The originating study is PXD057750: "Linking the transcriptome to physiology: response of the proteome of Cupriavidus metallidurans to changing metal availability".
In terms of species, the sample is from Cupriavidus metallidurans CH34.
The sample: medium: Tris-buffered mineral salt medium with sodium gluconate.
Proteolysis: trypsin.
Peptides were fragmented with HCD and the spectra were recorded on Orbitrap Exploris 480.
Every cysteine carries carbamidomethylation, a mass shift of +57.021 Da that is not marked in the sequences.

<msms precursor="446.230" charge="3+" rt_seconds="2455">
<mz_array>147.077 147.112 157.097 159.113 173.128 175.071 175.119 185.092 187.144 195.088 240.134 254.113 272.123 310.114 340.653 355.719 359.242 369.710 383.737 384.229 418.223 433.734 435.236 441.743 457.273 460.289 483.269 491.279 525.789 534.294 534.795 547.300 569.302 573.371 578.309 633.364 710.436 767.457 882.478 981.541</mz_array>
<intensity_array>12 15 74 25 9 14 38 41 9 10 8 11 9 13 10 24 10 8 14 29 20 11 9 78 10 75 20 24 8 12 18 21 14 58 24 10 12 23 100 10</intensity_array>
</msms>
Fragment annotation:
- y1, 175.119
- y5++, 369.710
- y6++, 433.734
- y3, 435.236
- y7++, 483.269
- y8++, 547.300
Plausible peptides:
1. DQQVQFRPYR [very likely, 90%]
Mods: none | Formula: C59H89N19O17 | Calculated monoisotopic mass: 1335.6684 Da | Matched intensity: 11% | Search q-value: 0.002 | Neutral mass: 1335.668 Da | Order taken from the database: D1-Q2, F6-R7, P8-Y9